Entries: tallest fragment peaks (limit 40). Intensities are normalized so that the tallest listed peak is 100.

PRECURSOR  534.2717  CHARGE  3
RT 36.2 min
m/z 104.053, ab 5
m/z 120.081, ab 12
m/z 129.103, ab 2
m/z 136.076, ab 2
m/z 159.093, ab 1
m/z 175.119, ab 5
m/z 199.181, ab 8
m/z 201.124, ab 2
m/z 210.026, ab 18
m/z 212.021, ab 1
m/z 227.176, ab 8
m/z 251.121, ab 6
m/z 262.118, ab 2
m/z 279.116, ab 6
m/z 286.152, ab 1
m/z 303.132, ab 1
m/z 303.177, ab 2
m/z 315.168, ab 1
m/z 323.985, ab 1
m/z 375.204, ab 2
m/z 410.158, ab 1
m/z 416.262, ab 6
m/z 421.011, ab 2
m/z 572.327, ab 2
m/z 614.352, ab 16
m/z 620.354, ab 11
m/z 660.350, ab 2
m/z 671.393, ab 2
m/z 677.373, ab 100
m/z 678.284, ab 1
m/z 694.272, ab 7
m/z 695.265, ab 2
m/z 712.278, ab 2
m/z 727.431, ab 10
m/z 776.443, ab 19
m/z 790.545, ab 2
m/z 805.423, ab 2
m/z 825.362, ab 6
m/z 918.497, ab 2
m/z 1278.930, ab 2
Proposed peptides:
1) MFMTSNLVGGFLQR [high]
Calculated monoisotopic mass: 1599.7902 Da
Matched intensity: 70%
Residues the ladder does not order: M1-F2, T4-N6, G10-F11
Assigned peaks:
imm. M: 104.053
imm. F: 120.081
y1: 175.119
a2: 251.121
GGF internal: 262.118
b2: 279.116
y2-NH3: 286.152
TSN internal: 303.132
y2: 303.177
SNL internal: 315.168
GGFL internal: 375.204
b3: 410.158
y3: 416.262
y5: 620.354
y6-NH3: 660.350
y6: 677.373
b6-H2O: 694.272
b6: 712.278
y7: 776.443
b7: 825.362

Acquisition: Sample source (organism): Acanthamoeba castellanii str. Neff. The sample: strain: Neff; material: purified mature cyst walls. The proteins had been digested by trypsin.